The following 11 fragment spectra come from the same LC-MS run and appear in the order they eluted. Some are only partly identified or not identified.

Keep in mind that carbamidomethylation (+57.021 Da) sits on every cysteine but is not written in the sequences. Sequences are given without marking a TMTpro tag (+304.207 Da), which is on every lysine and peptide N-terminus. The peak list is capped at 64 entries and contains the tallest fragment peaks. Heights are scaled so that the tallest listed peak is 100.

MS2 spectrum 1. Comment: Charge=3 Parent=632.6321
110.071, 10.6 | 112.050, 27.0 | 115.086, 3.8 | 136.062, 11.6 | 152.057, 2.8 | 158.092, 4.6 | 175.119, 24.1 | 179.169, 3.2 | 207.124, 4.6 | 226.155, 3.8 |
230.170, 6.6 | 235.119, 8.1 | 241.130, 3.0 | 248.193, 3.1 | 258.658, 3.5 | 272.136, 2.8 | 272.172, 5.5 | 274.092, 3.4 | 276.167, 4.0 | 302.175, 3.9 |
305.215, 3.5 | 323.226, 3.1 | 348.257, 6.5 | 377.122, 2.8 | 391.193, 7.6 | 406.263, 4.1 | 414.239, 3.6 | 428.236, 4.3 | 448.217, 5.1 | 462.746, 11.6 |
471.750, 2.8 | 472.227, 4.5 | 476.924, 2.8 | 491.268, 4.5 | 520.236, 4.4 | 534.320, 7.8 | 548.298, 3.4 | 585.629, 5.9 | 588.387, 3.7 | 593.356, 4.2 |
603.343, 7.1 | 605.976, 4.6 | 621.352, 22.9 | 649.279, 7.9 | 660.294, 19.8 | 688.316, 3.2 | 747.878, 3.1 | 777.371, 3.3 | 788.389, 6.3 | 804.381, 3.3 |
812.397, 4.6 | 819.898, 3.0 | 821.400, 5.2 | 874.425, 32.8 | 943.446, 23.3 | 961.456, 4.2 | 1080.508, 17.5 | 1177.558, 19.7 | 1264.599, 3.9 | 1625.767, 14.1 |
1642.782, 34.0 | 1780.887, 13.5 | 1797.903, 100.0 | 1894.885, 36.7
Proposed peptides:
- QTTT(+79.97)PGS(+79.97)RSRNAR (confidence 0.25)
- QTT(+79.97)T(+79.97)PGSRSRNAR (confidence 0.10)
- QTT(+79.97)TPGS(+79.97)RSRNAR (confidence 0.05)
Too few site-determining ions to place the modification firmly.
Measured neutral mass: 1894.874 Da
Fragment matches for the leading candidate:
ion	m/z
y(1)+	175.119
y(4)++	258.658
y(5)+	603.343
y(5)++	302.175
y(9)+	1080.508
b(2)+	534.320
y(1)-NH3+	158.092
y(11)-H3PO4+	1264.599
b(12)-H3PO4++	812.397
whole tag	305.215

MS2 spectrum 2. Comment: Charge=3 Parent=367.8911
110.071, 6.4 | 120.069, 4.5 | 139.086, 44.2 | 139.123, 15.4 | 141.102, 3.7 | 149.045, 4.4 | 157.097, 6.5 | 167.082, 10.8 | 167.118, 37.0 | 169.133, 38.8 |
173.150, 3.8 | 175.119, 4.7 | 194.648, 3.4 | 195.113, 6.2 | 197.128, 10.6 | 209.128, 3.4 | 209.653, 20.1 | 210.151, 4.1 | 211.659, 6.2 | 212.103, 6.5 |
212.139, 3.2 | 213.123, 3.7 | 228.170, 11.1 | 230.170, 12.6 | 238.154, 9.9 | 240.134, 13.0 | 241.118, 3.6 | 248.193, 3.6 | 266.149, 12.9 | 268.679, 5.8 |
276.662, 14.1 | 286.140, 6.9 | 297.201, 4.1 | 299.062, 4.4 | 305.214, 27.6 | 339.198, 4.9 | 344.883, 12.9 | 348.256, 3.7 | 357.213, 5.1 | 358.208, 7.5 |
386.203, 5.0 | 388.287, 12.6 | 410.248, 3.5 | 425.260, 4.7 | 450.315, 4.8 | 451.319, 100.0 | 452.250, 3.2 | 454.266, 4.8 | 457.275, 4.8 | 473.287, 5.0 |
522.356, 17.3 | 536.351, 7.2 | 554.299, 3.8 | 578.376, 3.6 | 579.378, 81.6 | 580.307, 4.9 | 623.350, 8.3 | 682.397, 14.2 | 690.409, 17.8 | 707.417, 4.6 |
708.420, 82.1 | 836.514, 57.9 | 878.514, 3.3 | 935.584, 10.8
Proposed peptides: no confident match
Measured neutral mass: 1100.651 Da

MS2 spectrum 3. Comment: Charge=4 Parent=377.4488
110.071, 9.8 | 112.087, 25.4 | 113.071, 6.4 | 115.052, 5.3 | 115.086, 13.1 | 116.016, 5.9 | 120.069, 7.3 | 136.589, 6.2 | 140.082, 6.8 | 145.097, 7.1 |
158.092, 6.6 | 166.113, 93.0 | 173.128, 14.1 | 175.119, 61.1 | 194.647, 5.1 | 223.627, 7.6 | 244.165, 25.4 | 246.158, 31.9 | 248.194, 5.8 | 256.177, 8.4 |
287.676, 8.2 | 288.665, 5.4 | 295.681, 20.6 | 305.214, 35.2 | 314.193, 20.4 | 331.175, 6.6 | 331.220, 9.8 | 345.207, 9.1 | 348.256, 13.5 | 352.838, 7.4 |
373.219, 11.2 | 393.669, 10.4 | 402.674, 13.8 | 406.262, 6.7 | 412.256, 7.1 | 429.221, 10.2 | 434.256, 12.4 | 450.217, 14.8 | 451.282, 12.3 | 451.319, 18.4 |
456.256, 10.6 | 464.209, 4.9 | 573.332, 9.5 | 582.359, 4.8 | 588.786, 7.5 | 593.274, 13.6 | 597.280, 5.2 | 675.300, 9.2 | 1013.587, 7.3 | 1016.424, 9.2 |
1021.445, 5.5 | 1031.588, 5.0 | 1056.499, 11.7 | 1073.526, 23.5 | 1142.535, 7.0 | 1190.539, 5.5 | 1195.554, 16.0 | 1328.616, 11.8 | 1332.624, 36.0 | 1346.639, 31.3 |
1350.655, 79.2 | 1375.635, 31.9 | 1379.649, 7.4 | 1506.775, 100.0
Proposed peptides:
- EGGWQNEARR (confidence 0.25)
Measured neutral mass: 1505.766 Da
Fragment matches:
ion	m/z
y(1)+	175.119
y(2)+	331.220
y(2)++	166.113
y(9)+	1073.526
b(1)+	434.256
y(1)-NH3+	158.092
y(2)-NH3+	314.193
y(9)-NH3+	1056.499
a(1)+	406.262
precursor+	1506.775
immonium R-NH3	112.087
whole tag	305.214

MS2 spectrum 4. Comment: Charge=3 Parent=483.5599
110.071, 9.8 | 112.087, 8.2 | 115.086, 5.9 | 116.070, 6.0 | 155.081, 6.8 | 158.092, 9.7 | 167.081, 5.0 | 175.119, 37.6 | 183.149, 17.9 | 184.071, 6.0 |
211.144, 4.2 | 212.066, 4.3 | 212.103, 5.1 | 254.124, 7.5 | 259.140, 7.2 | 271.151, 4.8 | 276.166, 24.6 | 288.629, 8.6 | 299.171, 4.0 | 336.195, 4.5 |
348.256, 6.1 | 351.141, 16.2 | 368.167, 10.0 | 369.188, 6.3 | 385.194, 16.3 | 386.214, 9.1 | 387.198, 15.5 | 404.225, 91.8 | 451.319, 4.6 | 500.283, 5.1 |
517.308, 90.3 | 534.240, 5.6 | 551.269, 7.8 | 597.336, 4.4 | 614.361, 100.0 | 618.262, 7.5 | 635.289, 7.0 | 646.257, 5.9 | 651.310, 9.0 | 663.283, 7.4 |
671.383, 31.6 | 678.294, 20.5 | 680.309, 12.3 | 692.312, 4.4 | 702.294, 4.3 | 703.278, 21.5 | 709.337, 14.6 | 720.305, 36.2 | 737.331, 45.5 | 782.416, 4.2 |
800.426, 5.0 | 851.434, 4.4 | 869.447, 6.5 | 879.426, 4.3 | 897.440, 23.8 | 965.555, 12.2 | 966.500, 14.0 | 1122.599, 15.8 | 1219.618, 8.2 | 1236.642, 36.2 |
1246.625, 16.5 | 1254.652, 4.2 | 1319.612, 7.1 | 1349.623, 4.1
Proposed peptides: unassigned
Measured neutral mass: 1447.658 Da

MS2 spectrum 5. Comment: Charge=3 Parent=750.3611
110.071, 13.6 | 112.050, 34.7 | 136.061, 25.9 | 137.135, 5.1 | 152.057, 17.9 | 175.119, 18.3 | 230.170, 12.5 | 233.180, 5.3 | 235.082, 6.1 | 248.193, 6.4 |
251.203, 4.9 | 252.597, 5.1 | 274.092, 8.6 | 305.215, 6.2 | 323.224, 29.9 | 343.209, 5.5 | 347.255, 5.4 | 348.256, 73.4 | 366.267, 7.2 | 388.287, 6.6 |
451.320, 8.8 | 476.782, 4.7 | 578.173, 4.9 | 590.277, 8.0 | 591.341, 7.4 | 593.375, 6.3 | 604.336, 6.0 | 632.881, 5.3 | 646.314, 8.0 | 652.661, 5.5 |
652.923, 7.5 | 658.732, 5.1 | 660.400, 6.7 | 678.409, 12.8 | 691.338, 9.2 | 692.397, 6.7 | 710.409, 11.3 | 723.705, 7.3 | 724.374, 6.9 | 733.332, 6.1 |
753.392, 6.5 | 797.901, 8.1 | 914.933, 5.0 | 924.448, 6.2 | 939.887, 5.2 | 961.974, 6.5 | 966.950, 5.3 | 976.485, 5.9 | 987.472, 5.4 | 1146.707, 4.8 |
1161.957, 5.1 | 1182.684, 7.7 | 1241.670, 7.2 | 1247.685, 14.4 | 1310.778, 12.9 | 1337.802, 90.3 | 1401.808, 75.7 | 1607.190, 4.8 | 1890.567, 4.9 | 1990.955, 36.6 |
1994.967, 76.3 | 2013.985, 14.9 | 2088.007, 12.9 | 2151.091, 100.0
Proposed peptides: not identified
Measured neutral mass: 2248.061 Da

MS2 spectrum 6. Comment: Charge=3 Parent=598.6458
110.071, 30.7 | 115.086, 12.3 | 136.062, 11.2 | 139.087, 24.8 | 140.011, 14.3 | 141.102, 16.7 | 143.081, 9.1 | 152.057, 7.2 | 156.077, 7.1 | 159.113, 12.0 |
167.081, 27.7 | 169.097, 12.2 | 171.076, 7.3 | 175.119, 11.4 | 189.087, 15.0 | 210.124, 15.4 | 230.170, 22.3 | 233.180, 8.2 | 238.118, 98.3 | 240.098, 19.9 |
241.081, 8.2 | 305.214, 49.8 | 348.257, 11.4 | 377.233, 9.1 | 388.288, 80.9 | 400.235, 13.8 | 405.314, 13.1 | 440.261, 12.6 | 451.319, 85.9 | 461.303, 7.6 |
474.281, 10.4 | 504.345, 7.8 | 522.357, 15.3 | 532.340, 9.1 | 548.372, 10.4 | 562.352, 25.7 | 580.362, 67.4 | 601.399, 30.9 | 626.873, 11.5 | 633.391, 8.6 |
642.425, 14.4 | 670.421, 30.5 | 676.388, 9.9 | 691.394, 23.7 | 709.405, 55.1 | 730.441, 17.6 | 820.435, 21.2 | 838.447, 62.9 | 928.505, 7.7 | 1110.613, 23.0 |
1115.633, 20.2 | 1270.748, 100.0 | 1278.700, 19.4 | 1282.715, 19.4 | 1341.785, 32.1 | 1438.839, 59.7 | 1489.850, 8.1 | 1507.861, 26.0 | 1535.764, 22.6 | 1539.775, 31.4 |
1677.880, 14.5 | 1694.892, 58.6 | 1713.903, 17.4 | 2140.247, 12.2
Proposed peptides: unidentified
Measured neutral mass: 1792.916 Da

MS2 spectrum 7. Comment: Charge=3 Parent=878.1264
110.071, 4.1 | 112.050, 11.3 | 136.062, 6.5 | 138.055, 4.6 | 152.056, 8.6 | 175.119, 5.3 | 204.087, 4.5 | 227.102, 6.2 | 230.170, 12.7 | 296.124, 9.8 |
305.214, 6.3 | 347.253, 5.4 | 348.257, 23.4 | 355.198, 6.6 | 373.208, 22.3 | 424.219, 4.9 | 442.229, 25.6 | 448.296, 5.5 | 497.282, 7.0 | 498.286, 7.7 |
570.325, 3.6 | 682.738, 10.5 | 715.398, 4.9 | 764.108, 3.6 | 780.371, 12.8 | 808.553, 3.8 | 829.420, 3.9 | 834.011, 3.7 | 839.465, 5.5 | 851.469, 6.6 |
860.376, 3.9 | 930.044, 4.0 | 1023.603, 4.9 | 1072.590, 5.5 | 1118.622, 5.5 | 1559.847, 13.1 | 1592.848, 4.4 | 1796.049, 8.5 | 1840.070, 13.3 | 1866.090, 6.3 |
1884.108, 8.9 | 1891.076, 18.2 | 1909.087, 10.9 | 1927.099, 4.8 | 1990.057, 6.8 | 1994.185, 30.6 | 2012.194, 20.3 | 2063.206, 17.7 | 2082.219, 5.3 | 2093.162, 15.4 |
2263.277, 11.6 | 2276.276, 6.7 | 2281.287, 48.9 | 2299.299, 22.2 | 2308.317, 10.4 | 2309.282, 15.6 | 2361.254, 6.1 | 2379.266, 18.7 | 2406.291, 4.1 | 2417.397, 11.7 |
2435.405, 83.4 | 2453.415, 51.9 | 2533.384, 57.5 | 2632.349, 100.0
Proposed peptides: no peptide assigned
Measured neutral mass: 2631.357 Da

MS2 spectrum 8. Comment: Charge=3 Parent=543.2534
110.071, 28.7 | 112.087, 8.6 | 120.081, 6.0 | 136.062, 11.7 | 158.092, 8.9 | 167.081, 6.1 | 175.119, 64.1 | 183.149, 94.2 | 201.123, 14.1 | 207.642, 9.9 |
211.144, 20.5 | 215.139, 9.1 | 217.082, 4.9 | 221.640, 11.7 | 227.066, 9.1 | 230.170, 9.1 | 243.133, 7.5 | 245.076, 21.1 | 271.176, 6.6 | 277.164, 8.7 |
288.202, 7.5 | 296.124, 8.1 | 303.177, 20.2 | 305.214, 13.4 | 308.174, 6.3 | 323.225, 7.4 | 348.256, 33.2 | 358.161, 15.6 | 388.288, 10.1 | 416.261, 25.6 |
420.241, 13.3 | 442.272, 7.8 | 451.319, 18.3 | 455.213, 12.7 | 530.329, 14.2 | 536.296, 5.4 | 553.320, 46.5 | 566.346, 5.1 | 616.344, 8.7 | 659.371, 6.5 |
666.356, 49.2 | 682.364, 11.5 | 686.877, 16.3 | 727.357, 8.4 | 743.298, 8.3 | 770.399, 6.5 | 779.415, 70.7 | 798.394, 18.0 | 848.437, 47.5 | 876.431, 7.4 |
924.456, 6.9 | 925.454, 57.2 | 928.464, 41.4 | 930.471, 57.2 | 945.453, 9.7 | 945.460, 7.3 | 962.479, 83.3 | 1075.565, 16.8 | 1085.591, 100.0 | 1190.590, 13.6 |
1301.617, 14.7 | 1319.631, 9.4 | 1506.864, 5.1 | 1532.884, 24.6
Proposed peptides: none found
Measured neutral mass: 1626.738 Da

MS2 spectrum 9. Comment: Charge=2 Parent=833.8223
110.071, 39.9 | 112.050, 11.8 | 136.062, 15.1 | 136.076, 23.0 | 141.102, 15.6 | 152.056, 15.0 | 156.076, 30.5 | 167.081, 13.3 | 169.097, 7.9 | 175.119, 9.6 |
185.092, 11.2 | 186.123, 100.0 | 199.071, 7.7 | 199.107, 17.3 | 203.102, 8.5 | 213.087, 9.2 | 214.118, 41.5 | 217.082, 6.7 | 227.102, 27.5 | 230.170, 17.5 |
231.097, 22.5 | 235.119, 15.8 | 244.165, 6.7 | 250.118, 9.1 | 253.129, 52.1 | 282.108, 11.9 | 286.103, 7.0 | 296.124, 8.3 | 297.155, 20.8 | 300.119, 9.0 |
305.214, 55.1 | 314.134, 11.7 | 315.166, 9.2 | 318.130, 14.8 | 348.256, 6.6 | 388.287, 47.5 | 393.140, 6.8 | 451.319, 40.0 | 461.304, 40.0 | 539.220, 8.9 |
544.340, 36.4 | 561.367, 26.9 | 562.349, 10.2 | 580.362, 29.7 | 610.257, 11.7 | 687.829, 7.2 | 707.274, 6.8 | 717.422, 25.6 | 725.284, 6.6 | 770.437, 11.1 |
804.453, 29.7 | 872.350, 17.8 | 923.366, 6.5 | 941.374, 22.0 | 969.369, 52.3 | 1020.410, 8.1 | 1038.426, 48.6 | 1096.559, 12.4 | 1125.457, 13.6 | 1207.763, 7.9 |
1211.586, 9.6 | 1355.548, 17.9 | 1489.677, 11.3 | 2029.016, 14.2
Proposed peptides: no peptide assigned
Measured neutral mass: 1665.630 Da

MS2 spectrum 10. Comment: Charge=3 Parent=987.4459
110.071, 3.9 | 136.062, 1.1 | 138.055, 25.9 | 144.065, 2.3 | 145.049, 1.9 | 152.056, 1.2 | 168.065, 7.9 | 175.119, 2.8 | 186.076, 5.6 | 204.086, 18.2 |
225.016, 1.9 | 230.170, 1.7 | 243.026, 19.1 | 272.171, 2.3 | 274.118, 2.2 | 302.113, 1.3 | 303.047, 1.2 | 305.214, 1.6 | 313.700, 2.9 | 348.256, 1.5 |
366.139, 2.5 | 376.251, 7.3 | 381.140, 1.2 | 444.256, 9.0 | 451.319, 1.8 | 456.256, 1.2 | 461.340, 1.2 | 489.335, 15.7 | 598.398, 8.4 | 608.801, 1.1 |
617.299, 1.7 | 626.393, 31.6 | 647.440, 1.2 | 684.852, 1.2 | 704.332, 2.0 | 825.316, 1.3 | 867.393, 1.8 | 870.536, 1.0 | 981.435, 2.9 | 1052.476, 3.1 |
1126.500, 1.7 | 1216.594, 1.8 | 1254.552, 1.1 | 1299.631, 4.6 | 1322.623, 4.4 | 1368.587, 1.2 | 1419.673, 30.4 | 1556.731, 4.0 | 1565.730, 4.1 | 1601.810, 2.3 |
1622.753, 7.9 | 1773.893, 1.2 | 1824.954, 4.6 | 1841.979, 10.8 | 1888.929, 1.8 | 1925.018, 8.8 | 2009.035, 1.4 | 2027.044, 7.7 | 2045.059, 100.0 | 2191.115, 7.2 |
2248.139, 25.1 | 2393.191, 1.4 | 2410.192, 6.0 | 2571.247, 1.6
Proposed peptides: no peptide assigned
Measured neutral mass: 2959.316 Da

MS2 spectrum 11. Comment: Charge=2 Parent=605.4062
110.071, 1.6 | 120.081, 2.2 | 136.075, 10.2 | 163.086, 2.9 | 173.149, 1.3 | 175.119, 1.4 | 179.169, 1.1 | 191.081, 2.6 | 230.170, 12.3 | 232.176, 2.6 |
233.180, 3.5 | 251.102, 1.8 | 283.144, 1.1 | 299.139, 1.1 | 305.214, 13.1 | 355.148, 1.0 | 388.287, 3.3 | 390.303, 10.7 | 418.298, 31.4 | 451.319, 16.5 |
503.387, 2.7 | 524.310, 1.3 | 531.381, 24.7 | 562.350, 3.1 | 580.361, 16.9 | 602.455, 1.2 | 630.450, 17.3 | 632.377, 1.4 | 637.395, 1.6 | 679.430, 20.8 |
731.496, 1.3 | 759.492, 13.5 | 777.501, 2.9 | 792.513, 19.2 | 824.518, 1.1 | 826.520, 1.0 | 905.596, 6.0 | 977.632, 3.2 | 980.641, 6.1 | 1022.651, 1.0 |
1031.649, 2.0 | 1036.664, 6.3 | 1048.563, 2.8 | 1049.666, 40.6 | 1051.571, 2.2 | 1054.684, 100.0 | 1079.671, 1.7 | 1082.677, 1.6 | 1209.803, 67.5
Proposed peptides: unassigned
Measured neutral mass: 1208.798 Da

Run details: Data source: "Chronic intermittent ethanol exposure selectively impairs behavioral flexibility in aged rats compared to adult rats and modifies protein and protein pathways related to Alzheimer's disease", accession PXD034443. The analysed material came from Rattus norvegicus. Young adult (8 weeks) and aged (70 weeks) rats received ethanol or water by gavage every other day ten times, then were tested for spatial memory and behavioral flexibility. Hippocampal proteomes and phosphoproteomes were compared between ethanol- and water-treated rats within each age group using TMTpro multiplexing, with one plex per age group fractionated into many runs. Proteolytic enzyme: trypsin. Instrument used: Q Exactive HF.